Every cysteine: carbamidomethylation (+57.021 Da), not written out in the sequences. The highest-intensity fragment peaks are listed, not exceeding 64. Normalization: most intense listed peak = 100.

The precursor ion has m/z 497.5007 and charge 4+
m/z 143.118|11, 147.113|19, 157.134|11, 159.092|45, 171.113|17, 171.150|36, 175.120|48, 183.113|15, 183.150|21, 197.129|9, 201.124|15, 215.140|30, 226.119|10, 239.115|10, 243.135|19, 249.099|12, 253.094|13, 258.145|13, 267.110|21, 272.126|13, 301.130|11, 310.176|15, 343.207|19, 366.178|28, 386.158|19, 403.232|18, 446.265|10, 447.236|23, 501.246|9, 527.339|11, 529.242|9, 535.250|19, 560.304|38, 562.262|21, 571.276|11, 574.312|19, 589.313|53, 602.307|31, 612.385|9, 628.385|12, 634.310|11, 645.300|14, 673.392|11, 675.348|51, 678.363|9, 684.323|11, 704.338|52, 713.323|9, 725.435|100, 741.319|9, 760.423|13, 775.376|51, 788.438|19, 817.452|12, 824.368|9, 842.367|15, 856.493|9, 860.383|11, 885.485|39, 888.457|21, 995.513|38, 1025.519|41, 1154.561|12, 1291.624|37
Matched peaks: y1 +K (147.11), y2 +Y (310.18), y3 +H (447.24), y4 +D (562.26), y5 +I (675.35), y6 +I (788.44), y7 +P (885.49), b2 +LE (243.14), a2 (215.14)
Potential peptides:
- LEVYHTETEPIIDHYK (99%)
Mods: none
Elemental formula: C91H135N21O29
Theoretical neutral mass: 1985.9735 Da
Mass error: +0.1 ppm
Explained intensity: 17%
Protein match: Adenylate kinase (adk, A0ABY3Z3L6)
Species: Streptomyces rimosus

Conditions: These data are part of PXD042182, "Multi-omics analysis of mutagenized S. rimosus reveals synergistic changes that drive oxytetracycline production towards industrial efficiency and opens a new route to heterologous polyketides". Origin (species): Streptomyces rimosus subsp. rimosus. Conditions of this sample: material: cells. The proteins had been digested by trypsin. Source instrument: Q Exactive HF. Note that fragments of known charge are reported as if singly charged.